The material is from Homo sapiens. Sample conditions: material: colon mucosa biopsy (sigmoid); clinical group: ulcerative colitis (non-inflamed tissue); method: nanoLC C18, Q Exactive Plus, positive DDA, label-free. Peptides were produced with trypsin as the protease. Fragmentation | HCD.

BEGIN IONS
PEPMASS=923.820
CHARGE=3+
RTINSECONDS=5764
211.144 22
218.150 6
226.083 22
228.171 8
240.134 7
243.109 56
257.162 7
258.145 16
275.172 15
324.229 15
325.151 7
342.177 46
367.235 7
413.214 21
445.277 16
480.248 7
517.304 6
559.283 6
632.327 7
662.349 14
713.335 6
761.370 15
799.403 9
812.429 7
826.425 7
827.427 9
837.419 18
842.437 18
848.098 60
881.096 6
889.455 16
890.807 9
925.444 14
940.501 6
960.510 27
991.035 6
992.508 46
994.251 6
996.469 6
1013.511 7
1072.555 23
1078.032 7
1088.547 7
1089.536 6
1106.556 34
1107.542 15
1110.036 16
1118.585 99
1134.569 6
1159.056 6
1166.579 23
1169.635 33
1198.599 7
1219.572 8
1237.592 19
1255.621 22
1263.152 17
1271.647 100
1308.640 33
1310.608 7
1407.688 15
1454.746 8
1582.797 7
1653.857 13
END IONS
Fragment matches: y2 +QK = 275.172, y4 +EL = 517.304, y5 +D = 632.327, y6 +E = 761.370, y7 +K = 889.455, y8 +A = 960.510, y16++ = 996.469, y18++ +QV = 1110.036, y19++ +L = 1166.579, y21++ +PL = 1271.647, y21+++ = 848.098, b2 +VK = 228.171, y2-H2O = 257.162, y2-NH3 = 258.145, b2-NH3 = 211.144, internal PLL = 324.229
Peptide: VKPLLQVTRQEEEMQAKEDELQK - 99%
Elemental formula: C118H201N33O41S
Share of listed intensity explained: 32%
Protein: Myosin-11 (MYH11, P35749)
Taxon: Homo sapiens
Neutral mass: 2768.438 Da